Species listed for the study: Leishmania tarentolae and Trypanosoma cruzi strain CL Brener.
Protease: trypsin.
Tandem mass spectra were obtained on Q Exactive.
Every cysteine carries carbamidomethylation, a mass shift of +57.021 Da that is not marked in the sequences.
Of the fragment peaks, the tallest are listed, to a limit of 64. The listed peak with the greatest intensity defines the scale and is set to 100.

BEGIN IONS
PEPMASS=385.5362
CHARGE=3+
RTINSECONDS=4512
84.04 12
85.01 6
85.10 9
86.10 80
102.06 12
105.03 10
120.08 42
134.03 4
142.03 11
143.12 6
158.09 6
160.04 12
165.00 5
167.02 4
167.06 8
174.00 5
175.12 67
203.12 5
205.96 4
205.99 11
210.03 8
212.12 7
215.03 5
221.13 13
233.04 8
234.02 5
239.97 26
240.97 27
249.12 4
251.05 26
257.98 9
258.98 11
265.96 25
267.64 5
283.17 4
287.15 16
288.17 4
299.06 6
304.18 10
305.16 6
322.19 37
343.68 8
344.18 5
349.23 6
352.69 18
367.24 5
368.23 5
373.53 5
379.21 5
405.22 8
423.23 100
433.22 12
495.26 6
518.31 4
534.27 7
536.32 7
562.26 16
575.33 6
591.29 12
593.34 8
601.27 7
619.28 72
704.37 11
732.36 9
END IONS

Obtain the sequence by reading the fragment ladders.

A precursor at m/z 385.5362 with charge 3+ means a neutral mass of 1153.587 Da.

The y ladder begins at 19.018 (water plus a proton) and is read from the C-terminus:
y1 175.12: +156.10 = R
y2 322.19: +147.07 = F
y3 423.23: +101.04 = T
y4 536.32: +113.09 = L/I
y5 593.34: +57.02 = G
Delta mass, final y ion to intact peptide (MH+): 561.25 = residues left unassigned

Series: b; read from: N-terminus; start: a proton (1.007):
b2 304.18: +303.17 = possibly F + R (order not shown)
b3 433.22: +129.04 = E
b4 562.26: +129.04 = E
b5 619.28: +57.02 = G
b6 732.36: +113.08 = L/I
Interval from the last b ion to the full peptide (MH+ less H2O): 404.22 = residues left unassigned

Result: [gap 303.17]EEGLTFR, incomplete where a mass is shown. Each L may be isoleucine.

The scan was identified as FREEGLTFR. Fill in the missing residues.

The gap of 303.17 is FR, calculated 303.170.
Total: 1153.588 Da calculated, 1153.587 Da from the precursor.

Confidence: firm
Interpreted peaks: 84.04 imm(E-H2O), 86.10 imm(L/I), 102.06 imm(E), 120.08 imm(F), 158.09 y1-NH3, 175.12 y1, 203.12 y3-H2O 2+, 212.12 y3 2+, 221.13 int(TF-CO), 249.12 int(TF), 287.15 b2-NH3, 288.17 y5-H2O 2+, 304.18 b2, 305.16 y2-NH3, 322.19 y2, 352.69 y6-H2O 2+, 405.22 a3, 423.23 y3, 433.22 b3, 495.26 y8-H2O 2+, 518.31 y4-H2O, 534.27 a4, 536.32 y4, 562.26 b4, 575.33 y5-H2O, 591.29 a5, 593.34 y5, 601.27 b5-H2O, 619.28 b5, 704.37 y6-H2O, 732.36 b6